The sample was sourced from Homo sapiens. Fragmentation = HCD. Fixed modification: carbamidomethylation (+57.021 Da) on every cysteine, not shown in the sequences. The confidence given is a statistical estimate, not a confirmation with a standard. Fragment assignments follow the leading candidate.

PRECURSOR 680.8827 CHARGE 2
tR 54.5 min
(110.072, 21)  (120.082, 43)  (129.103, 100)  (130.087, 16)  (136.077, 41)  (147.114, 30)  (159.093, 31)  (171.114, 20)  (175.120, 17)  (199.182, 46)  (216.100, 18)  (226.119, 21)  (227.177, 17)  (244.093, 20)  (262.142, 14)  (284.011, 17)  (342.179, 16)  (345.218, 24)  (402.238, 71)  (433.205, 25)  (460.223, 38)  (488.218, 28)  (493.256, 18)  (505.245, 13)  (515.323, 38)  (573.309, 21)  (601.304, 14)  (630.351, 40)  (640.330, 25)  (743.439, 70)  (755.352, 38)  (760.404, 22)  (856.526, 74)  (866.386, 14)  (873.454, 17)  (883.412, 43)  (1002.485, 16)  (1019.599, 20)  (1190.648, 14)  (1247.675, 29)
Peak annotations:
147.114: y1
345.218: y3
402.238: y4
515.323: y5
630.351: y6
743.439: y7
856.526: y8
1190.648: y11
1247.675: y12
171.114: b2
342.179: b4
505.245: b5
129.103: y1-H2O
130.087: y1-NH3
488.218: b5-NH3
601.304: b6-NH3
199.182: LL-CO internal
227.177: LL internal
136.077: imm(Y)
Assignment: LGGNYLLN[Deamidated]IGPTK - firm, 99%
Chemical formula: C62H101N15O19 | Theoretical neutral mass: 1359.7398 Da | Mass error: +8.1 ppm | Bonds covered: 10 of 12 | Protein match: Tissue alpha-L-fucosidase (FUCA1, P04066) | Position in protein: 331-343 | Taxon: Homo sapiens | Measured neutral mass: 1359.751 Da | Residues whose order the peaks leave open: G3-N4, P11-T12